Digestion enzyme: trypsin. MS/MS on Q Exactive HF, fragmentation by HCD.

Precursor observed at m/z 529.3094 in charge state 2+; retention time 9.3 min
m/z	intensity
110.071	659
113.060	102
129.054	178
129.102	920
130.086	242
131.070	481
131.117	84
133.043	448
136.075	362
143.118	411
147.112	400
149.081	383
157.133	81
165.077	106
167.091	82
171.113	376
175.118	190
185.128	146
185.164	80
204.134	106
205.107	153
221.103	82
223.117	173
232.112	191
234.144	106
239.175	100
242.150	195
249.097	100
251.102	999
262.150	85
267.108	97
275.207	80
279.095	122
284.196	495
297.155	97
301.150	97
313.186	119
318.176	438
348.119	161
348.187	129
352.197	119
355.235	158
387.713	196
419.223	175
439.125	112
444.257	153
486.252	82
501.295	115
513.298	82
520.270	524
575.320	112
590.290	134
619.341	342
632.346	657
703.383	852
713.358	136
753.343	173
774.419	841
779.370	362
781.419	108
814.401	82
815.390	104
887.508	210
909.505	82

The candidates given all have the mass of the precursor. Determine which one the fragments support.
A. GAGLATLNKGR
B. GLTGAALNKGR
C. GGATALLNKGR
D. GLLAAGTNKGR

D: GLLAAGTNKGR. Matches (b and y ions) = 1 for A, 4 for B, 1 for C and 12 for D.

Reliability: almost certain, 99%
Assignments:
* 175.118 = y1
* 575.320 = y5
* 632.346 = y6
* 703.383 = y7
* 352.197 = y7^2
* 774.419 = y8
* 387.713 = y8^2
* 887.508 = y9
* 444.257 = y9^2
* 171.113 = b2
* 284.196 = b3
* 355.235 = b4
* 143.118 = a2
* 301.150 = internal AAGT
* 313.186 = internal LAAG